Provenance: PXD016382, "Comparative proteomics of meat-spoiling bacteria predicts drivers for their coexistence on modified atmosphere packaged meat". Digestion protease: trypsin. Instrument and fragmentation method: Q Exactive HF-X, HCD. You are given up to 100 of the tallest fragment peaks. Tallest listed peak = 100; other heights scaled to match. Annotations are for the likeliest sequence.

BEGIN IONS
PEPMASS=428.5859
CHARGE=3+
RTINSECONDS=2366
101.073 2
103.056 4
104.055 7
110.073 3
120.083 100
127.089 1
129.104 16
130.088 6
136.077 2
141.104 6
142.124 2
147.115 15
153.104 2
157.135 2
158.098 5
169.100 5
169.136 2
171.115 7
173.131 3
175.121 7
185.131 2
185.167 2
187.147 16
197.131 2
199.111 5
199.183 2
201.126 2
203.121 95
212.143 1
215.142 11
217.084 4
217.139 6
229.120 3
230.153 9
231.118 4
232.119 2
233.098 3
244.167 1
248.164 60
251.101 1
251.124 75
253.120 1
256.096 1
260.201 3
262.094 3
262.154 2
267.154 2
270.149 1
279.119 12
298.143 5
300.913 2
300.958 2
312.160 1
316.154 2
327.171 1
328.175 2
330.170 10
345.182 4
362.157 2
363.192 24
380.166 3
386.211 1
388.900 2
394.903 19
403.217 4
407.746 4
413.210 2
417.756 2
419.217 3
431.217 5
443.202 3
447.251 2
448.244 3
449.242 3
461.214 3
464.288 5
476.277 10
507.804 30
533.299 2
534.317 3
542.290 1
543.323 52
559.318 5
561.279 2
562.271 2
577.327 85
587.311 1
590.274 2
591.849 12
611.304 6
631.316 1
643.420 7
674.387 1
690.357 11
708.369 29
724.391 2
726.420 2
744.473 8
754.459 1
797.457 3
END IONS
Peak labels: y1 = 175.121, y3 = 403.217, y4 = 559.318, y7++ = 407.746, y8++ = 464.288, y9++ = 507.804, y10++ = 543.323, y11++ = 591.849, y11+++ = 394.903, b2 = 199.111, b3 = 270.149, y4-NH3 = 542.290, y6-NH3 = 726.420, y7-NH3 = 797.457, y10-H2O++ = 534.317, a2 = 171.115, M immonium = 104.055
First choice: TPASIAAIRPMR
Match confidence: high
Intensity explained: 18%; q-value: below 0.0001; Precursor neutral mass: 1282.736 Da
Likely also present: FMTIDTK (2+), giving y1 = 147.115, y2 = 248.164, b2 = 279.119, y3 = 363.192, b3 = 380.166, y4 = 476.277, y5 = 577.327, y6 = 708.369